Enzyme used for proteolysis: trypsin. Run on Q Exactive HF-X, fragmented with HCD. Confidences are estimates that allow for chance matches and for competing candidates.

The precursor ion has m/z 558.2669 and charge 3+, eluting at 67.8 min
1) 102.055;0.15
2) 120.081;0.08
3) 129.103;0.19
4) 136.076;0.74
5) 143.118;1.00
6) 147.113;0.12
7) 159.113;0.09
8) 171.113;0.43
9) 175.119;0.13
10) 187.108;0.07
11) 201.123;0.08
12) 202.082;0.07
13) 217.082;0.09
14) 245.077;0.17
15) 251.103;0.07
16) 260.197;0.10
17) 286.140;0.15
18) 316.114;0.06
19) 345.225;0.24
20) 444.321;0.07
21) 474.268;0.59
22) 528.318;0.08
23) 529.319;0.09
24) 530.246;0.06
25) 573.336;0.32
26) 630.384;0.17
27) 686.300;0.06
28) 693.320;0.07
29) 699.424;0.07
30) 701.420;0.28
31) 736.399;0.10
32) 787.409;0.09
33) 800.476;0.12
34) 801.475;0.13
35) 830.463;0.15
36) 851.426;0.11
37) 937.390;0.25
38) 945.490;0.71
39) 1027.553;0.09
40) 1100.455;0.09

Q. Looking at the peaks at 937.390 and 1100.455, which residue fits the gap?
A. The gap amounts to 163.065; the matching residue is tyrosine (Y) at residue mass 163.063.

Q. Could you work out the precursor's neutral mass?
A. 1671.779 Da, where the mass equals 3 times (m/z − 1.00728).

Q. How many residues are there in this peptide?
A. The peptide has 14 residues.

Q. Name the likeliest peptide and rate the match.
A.
- KDQGTYEDYVEGLR (prob. 0.99)

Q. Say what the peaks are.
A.
immonium E: 102.055
immonium Y: 136.076
y1: 175.119
int(VEG): 286.140
y3: 345.225
y4: 474.268
y5: 573.336
b6: 693.320
y6: 736.399
y7: 851.426
b8: 937.390
b9: 1100.455

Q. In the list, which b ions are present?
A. b6, b8 and b9.